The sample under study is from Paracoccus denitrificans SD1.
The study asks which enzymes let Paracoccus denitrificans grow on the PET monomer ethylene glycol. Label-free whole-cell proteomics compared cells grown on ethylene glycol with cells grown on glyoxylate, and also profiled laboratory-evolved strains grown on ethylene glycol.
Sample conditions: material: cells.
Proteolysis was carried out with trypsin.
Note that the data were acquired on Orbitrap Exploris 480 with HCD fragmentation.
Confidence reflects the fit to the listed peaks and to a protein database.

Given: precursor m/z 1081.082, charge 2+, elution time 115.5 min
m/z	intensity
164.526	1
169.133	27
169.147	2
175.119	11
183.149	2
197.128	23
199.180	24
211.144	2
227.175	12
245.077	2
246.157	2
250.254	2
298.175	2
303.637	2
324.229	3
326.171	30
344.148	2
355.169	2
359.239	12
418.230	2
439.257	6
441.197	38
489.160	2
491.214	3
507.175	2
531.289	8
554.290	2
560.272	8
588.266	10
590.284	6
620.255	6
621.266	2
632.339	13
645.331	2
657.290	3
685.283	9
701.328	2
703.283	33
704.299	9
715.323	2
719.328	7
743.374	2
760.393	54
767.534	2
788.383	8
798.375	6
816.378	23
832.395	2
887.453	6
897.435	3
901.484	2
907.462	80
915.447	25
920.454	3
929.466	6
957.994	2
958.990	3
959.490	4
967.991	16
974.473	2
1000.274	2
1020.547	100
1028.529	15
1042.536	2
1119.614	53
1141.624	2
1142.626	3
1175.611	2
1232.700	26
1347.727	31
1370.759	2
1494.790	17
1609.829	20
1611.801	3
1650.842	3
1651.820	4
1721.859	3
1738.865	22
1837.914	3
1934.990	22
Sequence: IIPVEDFDLVIFGATGDLAR
Certainty: secure
Modifications: none
Formula: C100H157N23O30
Monoisotopic mass: 2160.1467 Da
Matched intensity: 76%
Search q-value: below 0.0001
Source protein: Glucose-6-phosphate 1-dehydrogenase (zwf, A1B3F0)
Interpreted peaks:
175.119: y1+ +R
246.157: y2+ +A
359.239: y3+ +L
531.289: y5+ +GD
632.339: y6+ +T
760.393: y8+ +GA
907.462: y9+ +F
1020.547: y10+ +I
1119.614: y11+ +V
1232.700: y12+ +L
1347.727: y13+ +D
1494.790: y14+ +F
1609.829: y15+ +D
1738.865: y16+ +E
1837.914: y17+ +V
1934.990: y18+ +P
967.991: y18++
227.175: b2+ +II
324.229: b3+ +P
929.466: b8+
1042.536: b9+ +L
1141.624: b10+ +V
743.374: y8-NH3+
1721.859: y16-NH3+
958.990: y18-H2O++
959.490: y18-NH3++
199.180: a2+
169.133: int PV-CO
183.149: int IP-CO
197.128: int PV
211.144: int IP
245.077: int ED
326.171: int PVE
344.148: int VED
439.257: int IPVE
441.197: int PVED
491.214: int VEDF
507.175: int EDFD
588.266: int PVEDF
1142.626: b10+ iso1